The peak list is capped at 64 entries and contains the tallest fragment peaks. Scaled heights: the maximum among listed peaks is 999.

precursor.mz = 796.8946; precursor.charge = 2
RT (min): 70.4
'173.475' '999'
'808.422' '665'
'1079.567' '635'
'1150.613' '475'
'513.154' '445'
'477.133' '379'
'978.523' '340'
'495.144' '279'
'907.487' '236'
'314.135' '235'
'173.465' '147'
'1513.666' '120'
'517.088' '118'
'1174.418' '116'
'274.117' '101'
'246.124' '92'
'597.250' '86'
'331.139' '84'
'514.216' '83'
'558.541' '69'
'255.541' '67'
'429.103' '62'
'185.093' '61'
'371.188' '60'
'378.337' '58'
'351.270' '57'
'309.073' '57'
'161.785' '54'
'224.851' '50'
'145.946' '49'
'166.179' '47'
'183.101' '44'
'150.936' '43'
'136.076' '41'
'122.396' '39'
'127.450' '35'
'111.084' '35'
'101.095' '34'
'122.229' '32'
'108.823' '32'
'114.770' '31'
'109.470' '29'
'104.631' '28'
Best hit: DPTEATAVGAVEASFK
Estimated confidence: 90%
Alternatives: none
Theoretical neutral mass: 1591.7730 Da
Precursor error: +1.1 ppm
Intensity explained: 42%
Protein match: Pyruvate kinase PKM (PKM, P14618)
Protein positions: 407-422
Labelled peaks: 808.422 (y8) | 907.487 (y9) | 978.523 (y10) | 1079.567 (y11) | 1150.613 (y12) | 314.135 (b3) | 514.216 (b5) | 597.250 (b6-H2O) | 185.093 (a2)

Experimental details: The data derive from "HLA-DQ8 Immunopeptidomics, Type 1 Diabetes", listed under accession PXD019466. The sample comes from Homo sapiens. The sample: material: B lymphoblastoid cells (EBV-transformed), HLA-DQ8 immunopurified peptides; extract: anti-HLA-DQ immunoaffinity, acid elution. Digestion protocol: none (no protease). Measurements were performed with Orbitrap Fusion as the instrument.